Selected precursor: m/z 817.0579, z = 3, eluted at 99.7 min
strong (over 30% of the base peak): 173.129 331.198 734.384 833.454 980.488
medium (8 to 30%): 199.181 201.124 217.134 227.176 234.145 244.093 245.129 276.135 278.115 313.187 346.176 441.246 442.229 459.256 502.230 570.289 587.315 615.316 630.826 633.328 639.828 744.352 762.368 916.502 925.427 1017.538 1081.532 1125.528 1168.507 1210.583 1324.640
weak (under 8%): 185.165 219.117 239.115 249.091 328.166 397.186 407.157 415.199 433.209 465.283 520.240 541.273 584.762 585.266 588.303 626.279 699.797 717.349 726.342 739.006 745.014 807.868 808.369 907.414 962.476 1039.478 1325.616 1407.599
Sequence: SLPFTSSLEYNETM[+15.9949]VFQQPSK, very strong, 99%
Modifications: oxidation on M14
Chemical formula: C109H165N25O37S
Precursor mass error: -0.0 ppm
Backbone bonds with an ion: 13 of 20
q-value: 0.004
Source protein: 5'-3' exoribonuclease 1 (XRN1, P22147)
Position in protein: 743-763
Precursor neutral mass: 2448.152 Da
Stretches of unproven order: S1-L2, P3-S6, S7-L8, M14-V15, S20-K21
Peak labels: 173.13: a(2); 201.12: b(2); 217.13: internal-PF-CO; 234.15: y(2); 244.09: internal-NE; 245.13: internal-PF; 249.09: internal-TM[+15.9949]; 276.14: internal-FQ; 278.12: internal-YN; 313.19: y(3)-H2O; 328.17: internal-PFT-H2O; 331.20: y(3); 346.18: internal-PFT; 407.16: internal-EYN; 433.21: internal-PFTS; 441.25: y(4)-H2O; 442.23: y(4)-NH3; 459.26: y(4); 520.24: internal-LEYN; 541.27: y(9)^2+; 570.29: y(5)-NH3; 587.32: y(5); 615.32: b(6)-H2O; 633.33: b(6); 717.35: y(6)-NH3; 734.38: y(6); 744.35: y(12)^2+; 833.45: b(8); 962.48: b(9); 980.49: y(8); 1017.54: y(9)-CH4SO; 1081.53: y(9); 1125.53: b(10); 1210.58: y(10); 1324.64: y(11)

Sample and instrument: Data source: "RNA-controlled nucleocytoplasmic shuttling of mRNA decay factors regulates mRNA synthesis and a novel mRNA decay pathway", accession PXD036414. The sample was prepared from Saccharomyces cerevisiae. The sample: treatment: anti-FLAG pull-down (bait Xrn1-FLAG); extract: SDS-PAGE in-gel tryptic digest. Digestion: trypsin. Fragmentation was carried out by HCD, with Q Exactive as the instrument.